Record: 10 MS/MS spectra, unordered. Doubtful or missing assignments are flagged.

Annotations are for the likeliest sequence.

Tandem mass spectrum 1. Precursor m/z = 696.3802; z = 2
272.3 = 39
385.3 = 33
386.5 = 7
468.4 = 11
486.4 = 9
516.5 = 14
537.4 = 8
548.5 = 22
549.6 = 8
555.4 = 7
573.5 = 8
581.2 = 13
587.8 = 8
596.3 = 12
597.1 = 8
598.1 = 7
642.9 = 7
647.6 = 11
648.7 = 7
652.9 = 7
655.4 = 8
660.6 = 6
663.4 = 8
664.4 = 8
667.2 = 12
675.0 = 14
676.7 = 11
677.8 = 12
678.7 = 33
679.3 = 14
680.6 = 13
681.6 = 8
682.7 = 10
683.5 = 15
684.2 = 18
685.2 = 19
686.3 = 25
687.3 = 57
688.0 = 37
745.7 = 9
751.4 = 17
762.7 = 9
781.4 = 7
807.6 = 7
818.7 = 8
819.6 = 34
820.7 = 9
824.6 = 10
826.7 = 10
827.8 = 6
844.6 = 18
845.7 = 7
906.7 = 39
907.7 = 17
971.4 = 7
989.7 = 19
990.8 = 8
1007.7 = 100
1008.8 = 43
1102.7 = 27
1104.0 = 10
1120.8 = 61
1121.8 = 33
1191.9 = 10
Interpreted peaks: none
Possible identities: no confident match

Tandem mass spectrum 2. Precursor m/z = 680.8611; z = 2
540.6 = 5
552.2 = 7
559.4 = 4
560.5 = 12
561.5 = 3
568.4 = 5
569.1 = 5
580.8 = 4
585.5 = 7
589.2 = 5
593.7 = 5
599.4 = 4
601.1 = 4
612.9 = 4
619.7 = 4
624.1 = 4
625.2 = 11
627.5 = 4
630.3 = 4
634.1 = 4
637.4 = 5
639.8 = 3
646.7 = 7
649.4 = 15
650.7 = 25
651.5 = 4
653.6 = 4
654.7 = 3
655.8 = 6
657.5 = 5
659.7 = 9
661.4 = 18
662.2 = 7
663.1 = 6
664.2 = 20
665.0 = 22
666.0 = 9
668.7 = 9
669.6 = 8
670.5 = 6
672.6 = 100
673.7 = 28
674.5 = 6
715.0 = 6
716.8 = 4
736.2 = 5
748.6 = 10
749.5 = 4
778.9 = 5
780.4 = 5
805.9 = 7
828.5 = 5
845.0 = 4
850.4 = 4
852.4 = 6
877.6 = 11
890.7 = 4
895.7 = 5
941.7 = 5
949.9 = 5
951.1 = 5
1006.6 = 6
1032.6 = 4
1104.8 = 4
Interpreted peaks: none
Possible identities: not identified

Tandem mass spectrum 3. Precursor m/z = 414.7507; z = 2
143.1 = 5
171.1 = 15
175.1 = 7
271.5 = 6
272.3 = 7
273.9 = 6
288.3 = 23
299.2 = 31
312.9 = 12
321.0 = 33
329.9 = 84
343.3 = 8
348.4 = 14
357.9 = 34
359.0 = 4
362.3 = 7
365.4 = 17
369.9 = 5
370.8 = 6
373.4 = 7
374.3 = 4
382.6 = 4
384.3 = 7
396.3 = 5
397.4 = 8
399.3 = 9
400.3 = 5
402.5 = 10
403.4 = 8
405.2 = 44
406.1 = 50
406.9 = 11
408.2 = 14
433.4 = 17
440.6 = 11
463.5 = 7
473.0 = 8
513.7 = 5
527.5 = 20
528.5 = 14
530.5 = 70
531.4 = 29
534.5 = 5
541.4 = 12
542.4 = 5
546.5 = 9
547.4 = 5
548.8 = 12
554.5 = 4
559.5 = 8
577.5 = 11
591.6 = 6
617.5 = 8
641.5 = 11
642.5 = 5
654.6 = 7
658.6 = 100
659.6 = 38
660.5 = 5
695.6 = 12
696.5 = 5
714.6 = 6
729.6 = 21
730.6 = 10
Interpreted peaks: 175.1 [y1 +R] | 288.3 [y2 +L] | 530.5 [y4 +LE] | 658.6 [y5 +Q] | 329.9 [y5++] | 729.6 [y6 +A] | 365.4 [y6++] | 171.1 [b2 +VA] | 299.2 [b3 +Q] | 541.4 [b5 +LE] | 654.6 [b6 +L] | 399.3 [y3-H2O] | 641.5 [y5-NH3] | 143.1 [a2] | 406.1 [parent-H2O++] | 531.4 [y4 13C] | 542.4 [b5 13C] | 642.5 [y5-NH3 13C] | 659.6 [y5 13C] | 730.6 [y6 13C]
Possible identities: {"VAQLELR": 0.65}

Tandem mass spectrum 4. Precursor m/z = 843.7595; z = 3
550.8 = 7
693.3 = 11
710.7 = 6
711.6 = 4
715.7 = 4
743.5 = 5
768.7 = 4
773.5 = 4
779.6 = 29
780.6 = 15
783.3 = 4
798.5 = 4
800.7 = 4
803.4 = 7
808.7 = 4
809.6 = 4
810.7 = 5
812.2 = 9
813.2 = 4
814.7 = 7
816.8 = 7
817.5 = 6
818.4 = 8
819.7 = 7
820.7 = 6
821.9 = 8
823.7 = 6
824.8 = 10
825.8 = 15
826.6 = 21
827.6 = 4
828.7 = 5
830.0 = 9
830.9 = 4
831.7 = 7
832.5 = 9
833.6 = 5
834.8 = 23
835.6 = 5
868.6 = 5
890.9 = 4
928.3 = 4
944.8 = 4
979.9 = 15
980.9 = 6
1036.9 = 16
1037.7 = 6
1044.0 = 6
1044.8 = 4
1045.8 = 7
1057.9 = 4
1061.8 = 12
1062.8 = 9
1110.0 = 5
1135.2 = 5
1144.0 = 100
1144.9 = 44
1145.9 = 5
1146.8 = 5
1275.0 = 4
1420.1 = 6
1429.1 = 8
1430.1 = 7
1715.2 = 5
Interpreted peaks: 1061.8 [y9] | 710.7 [y13++] | 979.9 [y18++] | 783.3 [b16++] | 1036.9 [b20++] | 1144.0 [b22++ +VD] | 818.4 [y7-NH3] | 1062.8 [y9 13C]
Possible identities: {"TAEAAKPVVLESGSKPEMMDVDPK": 0.85}
Molecular formula: C108H181N27O38S2; Precursor error: +2.5 ppm; Explained intensity: 28%

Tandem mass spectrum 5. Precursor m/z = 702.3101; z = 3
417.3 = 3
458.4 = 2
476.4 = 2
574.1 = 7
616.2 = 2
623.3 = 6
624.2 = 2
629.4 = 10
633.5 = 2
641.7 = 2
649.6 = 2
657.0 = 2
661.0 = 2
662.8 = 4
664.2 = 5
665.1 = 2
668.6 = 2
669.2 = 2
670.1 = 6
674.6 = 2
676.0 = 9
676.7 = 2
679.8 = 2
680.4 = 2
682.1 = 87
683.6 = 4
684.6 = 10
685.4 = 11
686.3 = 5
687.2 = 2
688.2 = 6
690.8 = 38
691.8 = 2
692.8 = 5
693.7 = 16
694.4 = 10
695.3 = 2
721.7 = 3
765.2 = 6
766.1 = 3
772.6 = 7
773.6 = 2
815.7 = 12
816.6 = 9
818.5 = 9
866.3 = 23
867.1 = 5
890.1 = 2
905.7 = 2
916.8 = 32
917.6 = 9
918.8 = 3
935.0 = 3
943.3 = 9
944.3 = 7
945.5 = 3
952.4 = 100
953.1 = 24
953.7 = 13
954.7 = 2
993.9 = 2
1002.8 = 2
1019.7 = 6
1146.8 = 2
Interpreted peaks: 815.7 [y14++] | 866.3 [y15++ +T] | 916.8 [y16++ +T] | 952.4 [y17++ +A] | 664.2 [b7] | 943.3 [y17-H2O++ or y17-NH3++] | 665.1 [b7 13C]
Possible identities: {"TTATTTSETTAEDDDDFRK": 0.90}
Molecular formula: C84H133N23O40; Precursor error: +0.2 ppm; Explained intensity: 32%

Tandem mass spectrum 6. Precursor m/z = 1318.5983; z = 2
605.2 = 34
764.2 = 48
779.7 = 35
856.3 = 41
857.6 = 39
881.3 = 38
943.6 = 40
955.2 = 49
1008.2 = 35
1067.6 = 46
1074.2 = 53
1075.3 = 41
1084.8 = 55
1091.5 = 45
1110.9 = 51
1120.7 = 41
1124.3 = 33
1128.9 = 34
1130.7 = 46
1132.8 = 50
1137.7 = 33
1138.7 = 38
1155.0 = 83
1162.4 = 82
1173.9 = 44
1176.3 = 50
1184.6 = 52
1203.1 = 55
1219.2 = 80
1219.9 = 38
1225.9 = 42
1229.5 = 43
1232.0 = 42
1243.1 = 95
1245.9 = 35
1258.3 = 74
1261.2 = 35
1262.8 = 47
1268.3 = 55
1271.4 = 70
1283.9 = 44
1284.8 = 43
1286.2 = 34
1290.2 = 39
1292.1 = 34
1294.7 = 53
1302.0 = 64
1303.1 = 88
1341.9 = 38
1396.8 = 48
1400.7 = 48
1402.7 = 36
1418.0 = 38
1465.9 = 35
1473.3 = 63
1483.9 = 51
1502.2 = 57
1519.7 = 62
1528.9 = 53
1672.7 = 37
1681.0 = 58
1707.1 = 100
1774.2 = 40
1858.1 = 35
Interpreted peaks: none
Possible identities: unknown

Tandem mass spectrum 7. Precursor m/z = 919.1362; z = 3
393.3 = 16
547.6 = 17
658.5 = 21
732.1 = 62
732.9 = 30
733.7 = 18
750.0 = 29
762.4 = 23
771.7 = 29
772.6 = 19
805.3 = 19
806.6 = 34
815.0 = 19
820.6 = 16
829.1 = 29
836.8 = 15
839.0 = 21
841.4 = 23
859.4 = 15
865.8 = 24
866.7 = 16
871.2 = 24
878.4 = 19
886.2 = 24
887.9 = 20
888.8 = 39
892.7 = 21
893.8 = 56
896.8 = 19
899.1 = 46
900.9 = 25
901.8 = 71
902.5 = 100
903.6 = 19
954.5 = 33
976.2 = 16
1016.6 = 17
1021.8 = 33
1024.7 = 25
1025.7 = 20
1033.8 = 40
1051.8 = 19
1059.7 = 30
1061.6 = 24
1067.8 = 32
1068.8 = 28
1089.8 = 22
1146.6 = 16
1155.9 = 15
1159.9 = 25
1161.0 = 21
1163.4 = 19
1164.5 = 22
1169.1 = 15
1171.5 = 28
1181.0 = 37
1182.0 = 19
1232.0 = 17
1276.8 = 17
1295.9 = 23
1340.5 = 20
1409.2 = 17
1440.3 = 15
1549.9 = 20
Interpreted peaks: 1146.6 [y12] | 900.9 [y18++] | 1021.8 [y20++ +LE] | 1164.5 [y23++ +SPT] | 886.2 [y26+++ +NIT] | 805.3 [b15++] | 732.1 [b14-H2O++]
Possible identities: {"VNITSPTLEQQTPAEGAQANNKGSATK": 0.75}

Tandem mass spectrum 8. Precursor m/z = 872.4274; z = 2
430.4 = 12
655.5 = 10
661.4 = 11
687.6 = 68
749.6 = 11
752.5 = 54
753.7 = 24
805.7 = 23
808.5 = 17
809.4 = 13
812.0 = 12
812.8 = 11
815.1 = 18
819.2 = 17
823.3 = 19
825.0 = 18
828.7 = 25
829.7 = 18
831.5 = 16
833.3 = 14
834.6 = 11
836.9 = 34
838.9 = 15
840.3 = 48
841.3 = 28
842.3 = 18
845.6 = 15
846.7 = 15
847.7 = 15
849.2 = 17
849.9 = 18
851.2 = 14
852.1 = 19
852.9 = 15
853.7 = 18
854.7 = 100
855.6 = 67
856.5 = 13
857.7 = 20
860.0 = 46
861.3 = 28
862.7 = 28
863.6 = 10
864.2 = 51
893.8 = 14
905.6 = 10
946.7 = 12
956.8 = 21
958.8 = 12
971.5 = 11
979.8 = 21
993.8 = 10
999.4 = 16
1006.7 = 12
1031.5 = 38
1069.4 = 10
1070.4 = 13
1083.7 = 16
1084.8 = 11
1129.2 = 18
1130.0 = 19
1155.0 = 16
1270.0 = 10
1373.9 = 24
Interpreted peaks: 430.4 [y4] | 655.5 [y6 +PK] | 752.5 [y7 +P] | 1083.7 [y10 +SDE] | 749.6 [y14++] | 661.4 [b6] | 753.7 [y7 13C] | 1084.8 [y10 13C]
Possible identities: {"VFEVDASDEPPKPGEK": 0.80}

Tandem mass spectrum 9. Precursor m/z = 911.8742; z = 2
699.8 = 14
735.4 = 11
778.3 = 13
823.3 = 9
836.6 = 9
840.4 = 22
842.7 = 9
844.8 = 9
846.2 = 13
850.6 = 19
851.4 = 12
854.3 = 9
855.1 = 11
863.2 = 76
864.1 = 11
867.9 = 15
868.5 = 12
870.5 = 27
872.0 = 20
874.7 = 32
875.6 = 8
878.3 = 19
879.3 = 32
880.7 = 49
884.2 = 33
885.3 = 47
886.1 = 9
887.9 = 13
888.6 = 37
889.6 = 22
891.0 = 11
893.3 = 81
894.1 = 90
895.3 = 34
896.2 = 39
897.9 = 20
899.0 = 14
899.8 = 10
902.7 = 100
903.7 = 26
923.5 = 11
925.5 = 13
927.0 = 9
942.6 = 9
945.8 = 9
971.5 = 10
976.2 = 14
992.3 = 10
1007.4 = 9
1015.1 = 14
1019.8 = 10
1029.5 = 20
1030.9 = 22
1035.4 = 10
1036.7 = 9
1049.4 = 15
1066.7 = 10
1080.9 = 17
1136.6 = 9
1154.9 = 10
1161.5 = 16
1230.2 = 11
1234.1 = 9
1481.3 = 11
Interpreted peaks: none
Possible identities: unassigned

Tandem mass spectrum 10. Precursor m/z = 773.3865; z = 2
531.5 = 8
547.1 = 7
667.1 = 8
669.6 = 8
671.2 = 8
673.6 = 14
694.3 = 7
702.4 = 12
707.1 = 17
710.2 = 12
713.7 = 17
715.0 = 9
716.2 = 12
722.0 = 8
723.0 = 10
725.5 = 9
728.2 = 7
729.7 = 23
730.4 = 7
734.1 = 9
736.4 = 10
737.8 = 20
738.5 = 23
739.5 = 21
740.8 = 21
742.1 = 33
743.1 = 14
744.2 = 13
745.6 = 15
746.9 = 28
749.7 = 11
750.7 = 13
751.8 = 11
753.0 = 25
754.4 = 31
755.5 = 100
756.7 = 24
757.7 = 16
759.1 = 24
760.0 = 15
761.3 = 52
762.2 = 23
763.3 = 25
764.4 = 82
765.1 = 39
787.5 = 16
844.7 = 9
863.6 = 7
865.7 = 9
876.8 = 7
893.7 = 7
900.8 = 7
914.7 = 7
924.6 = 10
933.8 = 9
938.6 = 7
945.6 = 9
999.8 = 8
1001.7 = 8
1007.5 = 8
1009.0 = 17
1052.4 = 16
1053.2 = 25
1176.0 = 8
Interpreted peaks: 531.5 [y4] | 787.5 [y7 +NAA] | 1001.7 [y9 +TL] | 764.4 [parent-H2O++]
Possible identities: {"QNQSSTLNAADIQR": 0.45}

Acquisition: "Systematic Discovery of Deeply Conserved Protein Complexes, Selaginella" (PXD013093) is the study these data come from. The sample was obtained from Selaginella moellendorffii. Digestion of the proteins employed trypsin. The peptides were measured on Orbitrap Fusion Lumos. Low-resolution MS/MS; allow 0.5 m/z on fragment masses.